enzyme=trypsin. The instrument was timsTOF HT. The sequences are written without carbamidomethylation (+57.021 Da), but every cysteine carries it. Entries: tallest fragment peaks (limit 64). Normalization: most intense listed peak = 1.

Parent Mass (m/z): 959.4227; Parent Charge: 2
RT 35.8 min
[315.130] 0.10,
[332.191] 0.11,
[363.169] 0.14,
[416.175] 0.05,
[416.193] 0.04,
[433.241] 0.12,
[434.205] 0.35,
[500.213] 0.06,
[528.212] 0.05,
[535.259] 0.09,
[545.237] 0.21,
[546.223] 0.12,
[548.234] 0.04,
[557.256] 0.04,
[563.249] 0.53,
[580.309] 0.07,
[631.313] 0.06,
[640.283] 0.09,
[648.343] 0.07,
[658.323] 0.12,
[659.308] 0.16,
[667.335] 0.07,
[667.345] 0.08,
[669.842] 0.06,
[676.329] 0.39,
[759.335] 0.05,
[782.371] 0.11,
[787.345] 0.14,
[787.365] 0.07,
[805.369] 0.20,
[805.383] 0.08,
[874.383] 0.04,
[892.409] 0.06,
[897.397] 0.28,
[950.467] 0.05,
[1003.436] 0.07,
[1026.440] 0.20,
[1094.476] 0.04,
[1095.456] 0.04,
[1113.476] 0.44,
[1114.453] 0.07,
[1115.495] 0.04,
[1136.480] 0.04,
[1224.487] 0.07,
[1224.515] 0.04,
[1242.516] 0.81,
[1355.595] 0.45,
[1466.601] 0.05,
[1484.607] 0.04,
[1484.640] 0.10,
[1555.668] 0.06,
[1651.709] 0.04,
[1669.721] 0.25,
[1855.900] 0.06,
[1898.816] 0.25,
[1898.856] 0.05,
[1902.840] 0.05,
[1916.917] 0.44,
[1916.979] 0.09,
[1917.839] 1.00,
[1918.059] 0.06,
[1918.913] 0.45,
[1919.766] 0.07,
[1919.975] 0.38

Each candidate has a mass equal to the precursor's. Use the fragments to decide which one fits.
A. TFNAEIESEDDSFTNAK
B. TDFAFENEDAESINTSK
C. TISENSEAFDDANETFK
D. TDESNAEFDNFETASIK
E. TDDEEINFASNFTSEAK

Best fit: A

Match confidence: 0.99
Explained peaks: internal-NAE 315.13 | y3 332.19 | b3 363.17 | b4-H2O 416.19 | y4 433.24 | b4 434.21 | b5-H2O 545.24 | b5-NH3 546.22 | y10-H2O++ 548.23 | b5 563.25 | y5 580.31 | b6-H2O 658.32 | b6-NH3 659.31 | y6 667.35 | b6 676.33 | y7 782.37 | b7-H2O 787.37 | b7 805.37 | b8-H2O 874.38 | b8 892.41 | y8 897.40 | b9-H2O 1003.44 | y9 1026.44 | y10-H2O 1095.46 | y10 1113.48 | b10 1136.48 | y11-H2O 1224.52 | y11 1242.52 | y12 1355.60 | y13 1484.64 | y14 1555.67 | y15-H2O 1651.71 | y15 1669.72 | precursor 1917.84